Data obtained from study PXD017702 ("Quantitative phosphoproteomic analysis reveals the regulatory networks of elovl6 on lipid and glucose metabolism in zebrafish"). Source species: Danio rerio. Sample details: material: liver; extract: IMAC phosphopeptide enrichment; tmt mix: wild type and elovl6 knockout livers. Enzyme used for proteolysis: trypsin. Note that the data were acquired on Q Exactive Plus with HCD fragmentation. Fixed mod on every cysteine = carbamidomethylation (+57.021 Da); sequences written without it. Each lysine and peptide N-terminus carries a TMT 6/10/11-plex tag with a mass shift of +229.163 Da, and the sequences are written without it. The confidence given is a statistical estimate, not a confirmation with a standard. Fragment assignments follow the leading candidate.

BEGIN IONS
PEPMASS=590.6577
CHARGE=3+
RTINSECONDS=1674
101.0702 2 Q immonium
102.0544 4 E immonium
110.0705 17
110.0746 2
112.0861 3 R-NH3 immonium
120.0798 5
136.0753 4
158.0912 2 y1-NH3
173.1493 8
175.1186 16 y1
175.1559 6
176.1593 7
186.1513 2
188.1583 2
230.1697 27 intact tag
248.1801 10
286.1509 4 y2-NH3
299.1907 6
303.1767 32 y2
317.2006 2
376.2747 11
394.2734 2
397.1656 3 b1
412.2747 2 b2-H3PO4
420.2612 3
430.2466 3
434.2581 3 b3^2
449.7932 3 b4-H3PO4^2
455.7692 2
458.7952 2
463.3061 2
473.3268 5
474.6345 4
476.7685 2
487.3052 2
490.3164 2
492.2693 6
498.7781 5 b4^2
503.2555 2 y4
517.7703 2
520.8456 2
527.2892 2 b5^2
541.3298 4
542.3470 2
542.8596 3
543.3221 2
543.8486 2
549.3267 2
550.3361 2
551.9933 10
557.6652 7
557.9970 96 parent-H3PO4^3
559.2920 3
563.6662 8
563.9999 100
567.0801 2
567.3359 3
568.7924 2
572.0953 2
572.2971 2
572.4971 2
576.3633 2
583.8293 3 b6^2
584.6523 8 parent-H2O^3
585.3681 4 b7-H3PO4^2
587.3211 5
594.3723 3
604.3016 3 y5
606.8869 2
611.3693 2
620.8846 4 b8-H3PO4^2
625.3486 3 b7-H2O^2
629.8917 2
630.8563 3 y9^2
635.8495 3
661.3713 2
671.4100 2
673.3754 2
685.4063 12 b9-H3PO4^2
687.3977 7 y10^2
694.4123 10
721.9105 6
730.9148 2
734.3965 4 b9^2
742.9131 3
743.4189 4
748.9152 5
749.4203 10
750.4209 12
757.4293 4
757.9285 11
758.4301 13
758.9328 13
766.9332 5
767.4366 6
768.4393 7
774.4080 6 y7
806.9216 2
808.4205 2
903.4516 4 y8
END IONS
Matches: {"S(+79.97)LKEGLTAEQR": "very high"}
Mods: phosphorylation on S1
Chemical formula: C67[13C]8H131N18[15N]2O26P
Calculated mass: 1768.9490 Da
Mass error: +1.3 ppm
Cleavages seen: 9 of 10
Protein match: Myosin phosphatase Rho-interacting protein isoform X1 (mprip, A0AC58GWG1)
Precursor neutral mass: 1768.951 Da
Cleavage: one end was not made by the enzyme
Order not fixed by the main ion series: A8-E9